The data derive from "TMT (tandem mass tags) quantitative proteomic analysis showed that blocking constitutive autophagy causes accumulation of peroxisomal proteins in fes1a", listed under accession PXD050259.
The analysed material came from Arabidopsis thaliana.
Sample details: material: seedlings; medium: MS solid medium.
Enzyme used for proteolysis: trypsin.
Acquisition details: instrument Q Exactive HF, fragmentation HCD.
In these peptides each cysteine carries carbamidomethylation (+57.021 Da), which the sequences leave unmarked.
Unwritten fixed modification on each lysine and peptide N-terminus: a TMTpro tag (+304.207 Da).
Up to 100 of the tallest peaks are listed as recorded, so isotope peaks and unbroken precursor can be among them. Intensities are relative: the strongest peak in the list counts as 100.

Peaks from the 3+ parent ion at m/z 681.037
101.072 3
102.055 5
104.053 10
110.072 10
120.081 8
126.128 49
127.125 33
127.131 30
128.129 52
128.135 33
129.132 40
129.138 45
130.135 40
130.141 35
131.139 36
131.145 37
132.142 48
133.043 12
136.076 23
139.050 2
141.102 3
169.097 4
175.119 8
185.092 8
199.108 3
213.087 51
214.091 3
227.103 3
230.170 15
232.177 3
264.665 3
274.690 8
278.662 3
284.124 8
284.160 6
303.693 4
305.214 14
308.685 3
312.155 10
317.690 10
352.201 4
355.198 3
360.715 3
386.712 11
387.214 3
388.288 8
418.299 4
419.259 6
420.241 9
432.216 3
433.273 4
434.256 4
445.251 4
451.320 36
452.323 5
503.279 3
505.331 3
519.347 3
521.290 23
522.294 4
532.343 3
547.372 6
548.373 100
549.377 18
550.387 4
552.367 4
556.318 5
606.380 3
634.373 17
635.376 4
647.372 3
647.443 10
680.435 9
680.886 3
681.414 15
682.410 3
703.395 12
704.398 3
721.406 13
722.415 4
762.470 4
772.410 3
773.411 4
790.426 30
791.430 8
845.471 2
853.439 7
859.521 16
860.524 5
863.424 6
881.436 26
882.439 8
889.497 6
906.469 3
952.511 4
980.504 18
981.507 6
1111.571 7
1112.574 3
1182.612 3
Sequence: DTLSCVMAPDVPK - confident, 99%
Intensity explained: 77%
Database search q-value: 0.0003
Observed mass: 2040.089 Da
Peaks accounted for: 104.053 = immonium M; 126.128 = reporter; 127.125 = reporter; 127.131 = reporter; 128.129 = reporter; 128.135 = reporter; 129.132 = reporter; 129.138 = reporter; 130.135 = reporter; 130.141 = reporter; 131.139 = reporter; 131.145 = reporter; 132.142 = reporter; 133.043 = immonium C(cam); 141.102 = internal AP-CO; 169.097 = internal AP; 185.092 = internal PD-CO; 213.087 = internal PD; 214.091 = internal PD 13C; 274.690 = y_2(2+); 284.124 = internal APD; 305.214 = intact tag; 312.155 = internal PDV; 420.241 = b_1; 451.320 = y_1; 452.323 = y_1 13C; 503.279 = b_2-H2O; 521.290 = b_2; 522.294 = b_2 13C; 548.373 = y_2; 549.377 = y_2 13C; 606.380 = a_3; 634.373 = b_3; 635.376 = b_3 13C; 647.443 = y_3; 703.395 = b_4-H2O; 704.398 = b_4-H2O 13C; 721.406 = b_4; 722.415 = b_4 13C; 762.470 = y_4; 853.439 = a_5; 859.521 = y_5; 860.524 = y_5 13C; 863.424 = b_5-H2O; 881.436 = b_5; 882.439 = b_5 13C; 952.511 = a_6; 980.504 = b_6; 981.507 = b_6 13C